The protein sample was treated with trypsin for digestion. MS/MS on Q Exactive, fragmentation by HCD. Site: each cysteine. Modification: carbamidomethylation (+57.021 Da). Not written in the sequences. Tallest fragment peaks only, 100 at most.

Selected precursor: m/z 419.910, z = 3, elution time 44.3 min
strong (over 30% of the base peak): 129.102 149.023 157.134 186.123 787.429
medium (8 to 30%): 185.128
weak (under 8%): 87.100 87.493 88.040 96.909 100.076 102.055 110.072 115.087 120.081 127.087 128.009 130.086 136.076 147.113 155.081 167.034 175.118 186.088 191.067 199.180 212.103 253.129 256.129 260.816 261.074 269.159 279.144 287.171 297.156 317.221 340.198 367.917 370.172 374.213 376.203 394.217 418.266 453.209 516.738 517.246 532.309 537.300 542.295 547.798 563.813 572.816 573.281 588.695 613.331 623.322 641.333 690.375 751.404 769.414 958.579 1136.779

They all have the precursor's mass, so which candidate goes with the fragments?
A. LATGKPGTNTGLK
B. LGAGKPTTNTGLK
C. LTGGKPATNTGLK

A. Compare the matched b and y ions: 10 for A, 5 for B and 5 for C.

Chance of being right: 0.99
Labelled peaks: 129.102 y1-18, 130.086 y1-17, 147.113 y1, 157.134 a2, 185.128 b2, 256.129 internal PGT, 269.159 internal TGK-18, 287.171 internal TGK, 317.221 y3, 340.198 internal GKPG, 370.172 internal PGTN, 394.217 y8^2+, 418.266 y4, 532.309 y5, 537.300 y11^2+, 547.798 b12-17^2+, 563.813 y12-18^2+, 572.816 y12^2+, 690.375 y7, 769.414 y8-18, 787.429 y8